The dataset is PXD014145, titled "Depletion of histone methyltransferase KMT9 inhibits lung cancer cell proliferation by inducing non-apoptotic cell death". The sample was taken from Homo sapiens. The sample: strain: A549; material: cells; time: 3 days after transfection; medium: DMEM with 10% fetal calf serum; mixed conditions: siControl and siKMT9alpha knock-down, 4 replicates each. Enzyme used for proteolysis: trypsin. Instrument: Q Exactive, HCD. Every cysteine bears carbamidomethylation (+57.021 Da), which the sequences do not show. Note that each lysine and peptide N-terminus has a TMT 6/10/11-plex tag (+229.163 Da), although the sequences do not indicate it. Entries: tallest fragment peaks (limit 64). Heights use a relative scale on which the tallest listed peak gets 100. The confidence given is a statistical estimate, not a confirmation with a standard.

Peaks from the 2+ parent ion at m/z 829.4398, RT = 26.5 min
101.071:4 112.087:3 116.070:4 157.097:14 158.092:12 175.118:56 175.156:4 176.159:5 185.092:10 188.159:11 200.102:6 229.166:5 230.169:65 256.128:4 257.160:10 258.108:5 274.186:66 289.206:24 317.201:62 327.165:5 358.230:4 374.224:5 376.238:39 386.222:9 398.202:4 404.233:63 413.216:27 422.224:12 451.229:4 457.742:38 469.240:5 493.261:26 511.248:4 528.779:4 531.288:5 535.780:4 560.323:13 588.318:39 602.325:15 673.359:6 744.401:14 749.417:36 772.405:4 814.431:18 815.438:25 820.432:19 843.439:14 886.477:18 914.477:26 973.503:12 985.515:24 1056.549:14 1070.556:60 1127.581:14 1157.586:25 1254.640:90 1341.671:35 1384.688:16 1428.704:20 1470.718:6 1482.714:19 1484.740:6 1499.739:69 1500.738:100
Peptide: SSPSPSAAAAAQEVR
Conf.: very strong
PTMs: only the fixed ones; Molecular formula: C66[13C]4H117N20[15N]O25; Calculated monoisotopic mass: 1656.8634 Da; Precursor error: +1.0 ppm; Share of listed intensity explained: 69%; Cleavages seen: 13 of 14; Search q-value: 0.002; Protein: Cullin-4B (CUL4B, Q13620); Position in protein: 25-39; Stretches of unproven order: Q12-E13
Identified fragments:
Q immonium: 101.071
R-NH3 immonium: 112.087
SP-CO internal: 157.097
y(1)-NH3: 158.092
y(1): 175.118
SP internal: 185.092
AQ internal: 200.102
intact tag: 230.169
PSA internal: 256.128
y(2)-NH3: 257.160
QE internal: 258.108
y(2): 274.186
a(1): 289.206
b(1): 317.201
PSAA internal: 327.165
a(2): 376.238
b(2)-H2O: 386.222
PSAAA internal: 398.202
b(2): 404.233
PSAAAA internal: 469.240
PSPSAA internal: 511.248
y(4): 531.288
y(11)++: 535.780
a(4): 560.323
b(4): 588.318
y(5): 602.325
y(6): 673.359
y(7): 744.401
b(6): 772.405
y(8): 815.438
parent-H2O++: 820.432
b(7): 843.439
y(9): 886.477
b(8): 914.477
y(10): 973.503
b(9): 985.515
b(10): 1056.549
y(11): 1070.556
b(11): 1127.581
y(12): 1157.586
y(13): 1254.640
y(14): 1341.671
b(13): 1384.688